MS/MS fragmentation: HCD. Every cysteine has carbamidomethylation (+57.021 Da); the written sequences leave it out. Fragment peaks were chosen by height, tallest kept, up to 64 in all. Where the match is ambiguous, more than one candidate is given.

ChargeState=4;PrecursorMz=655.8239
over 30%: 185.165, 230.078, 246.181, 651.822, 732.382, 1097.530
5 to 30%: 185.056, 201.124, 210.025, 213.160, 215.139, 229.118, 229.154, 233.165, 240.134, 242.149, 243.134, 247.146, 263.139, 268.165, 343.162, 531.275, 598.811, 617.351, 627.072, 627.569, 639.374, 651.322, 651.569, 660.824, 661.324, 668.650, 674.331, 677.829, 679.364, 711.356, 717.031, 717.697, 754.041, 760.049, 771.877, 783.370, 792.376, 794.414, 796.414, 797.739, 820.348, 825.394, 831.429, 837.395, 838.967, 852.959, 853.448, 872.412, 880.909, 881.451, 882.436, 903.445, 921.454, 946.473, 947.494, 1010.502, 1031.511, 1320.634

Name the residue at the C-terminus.
Lysine, K.

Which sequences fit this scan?
DNLEKETEGLRQEMSKDLEEVK (high, 99%)

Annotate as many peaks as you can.
229.154 -> y2-NH3, 230.078 -> b2, 246.181 -> y2, 343.162 -> b3, 617.351 -> y5, 627.072 -> y21++++, 651.322 -> p-H2O++++, 651.569 -> p-NH3++++, 651.822 -> p-NH3++++ isotope, 668.650 -> b17+++, 674.331 -> y17+++, 717.031 -> y18+++, 732.382 -> y6, 760.049 -> y19+++, 771.877 -> b13++, 792.376 -> b20+++, 794.414 -> y13-NH3++, 797.739 -> y20+++, 825.394 -> b21+++, 831.429 -> y14++, 837.395 -> b14++, 880.909 -> b15++, 946.473 -> y16++, 947.494 -> y8